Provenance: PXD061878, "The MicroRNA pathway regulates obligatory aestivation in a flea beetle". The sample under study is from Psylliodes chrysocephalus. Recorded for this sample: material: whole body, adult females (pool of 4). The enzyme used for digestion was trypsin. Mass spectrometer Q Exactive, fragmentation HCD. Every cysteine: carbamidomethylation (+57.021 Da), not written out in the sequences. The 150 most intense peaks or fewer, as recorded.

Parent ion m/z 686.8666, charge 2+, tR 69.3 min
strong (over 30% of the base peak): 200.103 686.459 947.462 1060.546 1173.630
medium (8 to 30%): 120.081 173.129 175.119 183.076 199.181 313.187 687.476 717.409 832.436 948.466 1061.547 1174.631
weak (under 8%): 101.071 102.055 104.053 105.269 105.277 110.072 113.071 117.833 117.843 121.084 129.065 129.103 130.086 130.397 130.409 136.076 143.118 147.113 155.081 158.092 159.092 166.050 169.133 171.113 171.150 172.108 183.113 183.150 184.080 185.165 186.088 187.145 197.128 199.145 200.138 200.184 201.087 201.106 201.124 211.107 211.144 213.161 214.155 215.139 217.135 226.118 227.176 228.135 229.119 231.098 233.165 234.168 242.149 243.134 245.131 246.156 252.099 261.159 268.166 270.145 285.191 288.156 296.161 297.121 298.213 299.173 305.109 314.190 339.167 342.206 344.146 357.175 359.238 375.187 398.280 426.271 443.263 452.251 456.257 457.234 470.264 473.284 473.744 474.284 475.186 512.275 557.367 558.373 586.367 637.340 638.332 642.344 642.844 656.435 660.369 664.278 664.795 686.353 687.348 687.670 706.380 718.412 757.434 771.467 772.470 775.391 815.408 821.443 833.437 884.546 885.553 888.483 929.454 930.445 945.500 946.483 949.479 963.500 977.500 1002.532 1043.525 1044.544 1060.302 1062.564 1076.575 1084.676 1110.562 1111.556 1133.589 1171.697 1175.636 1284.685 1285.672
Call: AQILDDMLNLAR
Confidence: almost certain
Modified residues: none | Molecular formula: C58H101N17O19S | Matched intensity: 68% | Cleavages seen: 10 of 11 | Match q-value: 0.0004 | Protein's organism: Psylliodes chrysocephalus | Neutral mass: 1371.719 Da
Annotated peaks:
immonium Q 101.071
immonium M 104.053
y1-NH3 158.092
a2 172.108
y1 175.119
b2-NH3 183.076
b2-NH3 M+1 184.080
IL-CO internal 199.181
b2 200.103
LN-CO internal 200.138
IL-CO internal M+1 200.184
LD-CO internal 201.124
QI-CO internal 214.155
ML-CO internal 217.135
IL internal 227.176
LN internal 228.135
LD internal 229.119
QI internal 242.149
ML internal 245.131
y2 246.156
a3 285.191
b3-NH3 296.161
NLA internal 299.173
b3 313.187
b3 M+1 314.190
LDD internal 344.146
y3 359.238
b4 426.271
y4-NH3 456.257
QILD internal 470.264
y4 473.284
y4 M+1 474.284
LDDM internal 475.186
y5 586.367
y11-H2O^2 642.344
y11-H2O^2 M+1 642.844
y6 717.409
y6 M+1 718.412
y7-NH3 815.408
y7 832.436
y7 M+1 833.437
y8-H2O 929.454
y8 947.462
y8 M+1 948.466
y9-NH3 1043.525
y9 1060.546
y9 M+1 1061.547
y10 1173.630
y10 M+1 1174.631
y10 M+2 1175.636